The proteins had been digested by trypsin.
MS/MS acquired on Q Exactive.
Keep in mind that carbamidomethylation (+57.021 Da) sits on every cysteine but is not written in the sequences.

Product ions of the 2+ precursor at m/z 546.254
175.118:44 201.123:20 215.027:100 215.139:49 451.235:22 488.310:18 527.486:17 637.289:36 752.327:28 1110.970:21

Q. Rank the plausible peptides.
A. EIPDGEFER (0.99)

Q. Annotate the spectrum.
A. 175.12 is y1, 451.24 is y3, 637.29 is y5, 752.33 is y6, 215.14 is a2

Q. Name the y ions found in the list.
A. y1, y3, y5 and y6.

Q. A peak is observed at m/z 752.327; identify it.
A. At m/z 752.327: y6, corresponding to the last 6 residues (DGEFER), charge 1+.